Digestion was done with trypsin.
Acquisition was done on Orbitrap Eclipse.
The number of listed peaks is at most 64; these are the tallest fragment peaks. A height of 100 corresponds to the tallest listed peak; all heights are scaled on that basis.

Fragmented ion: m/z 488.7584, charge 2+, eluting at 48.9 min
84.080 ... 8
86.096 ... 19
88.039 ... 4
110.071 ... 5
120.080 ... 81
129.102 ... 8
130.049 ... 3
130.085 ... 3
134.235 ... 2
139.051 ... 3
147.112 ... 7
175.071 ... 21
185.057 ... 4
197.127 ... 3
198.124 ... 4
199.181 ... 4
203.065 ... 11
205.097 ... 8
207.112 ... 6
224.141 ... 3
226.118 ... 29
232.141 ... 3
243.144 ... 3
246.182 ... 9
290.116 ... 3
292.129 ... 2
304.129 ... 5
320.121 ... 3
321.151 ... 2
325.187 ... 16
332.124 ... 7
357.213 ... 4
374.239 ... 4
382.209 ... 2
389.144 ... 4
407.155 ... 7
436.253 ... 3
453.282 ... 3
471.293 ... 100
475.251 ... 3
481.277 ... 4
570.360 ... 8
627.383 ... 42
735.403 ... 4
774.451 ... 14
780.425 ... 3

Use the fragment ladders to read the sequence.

The precursor at m/z 488.7584, charge 2+, has a neutral mass of 975.502 Da.

Beginning at water plus a proton (19.018), read the y ions from the C-terminus:
y1 147.112: +128.094 = K
y2 246.182: +99.070 = V
y3 374.239: +128.057 = Q
y4 471.293: +97.054 = P
y5 570.360: +99.067 = V
y6 627.383: +57.023 = G
y7 774.451: +147.068 = F
Last y -> MH+ (whole peptide): 202.06 = a mass that would fit A + M, or D + S

Starting from a proton (1.007), the b series reads from the N-terminus:
b2 203.065: +202.058 = a mass that would fit A + M, or D + S
b4 407.155: +204.090 = a mass that would fit F + G

From these steps alone: <202.058>FGVPQVK.

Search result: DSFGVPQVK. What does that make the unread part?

DS accounts for the 202.058 gap (calc. 202.059).
Peptide mass: 975.503 Da (calculated).

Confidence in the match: 0.99
Fragment annotation:
147.112: y1+
246.182: y2+
374.239: y3+
471.293: y4+
570.360: y5+
627.383: y6+
774.451: y7+
203.065: b2+
407.155: b4+
129.102: y1-H2O+
130.085: y1-NH3+
357.213: y3-NH3+
453.282: y4-H2O+
185.057: b2-H2O+
332.124: b3-H2O+
389.144: b4-H2O+
88.039: a1+
175.071: a2+
197.127: internal VP
198.124: internal PQ-CO
205.097: internal FG
226.118: internal PQ
292.129: internal SFG
325.187: internal VPQ
382.209: internal GVPQ
84.080: imm K-NH3
120.080: imm F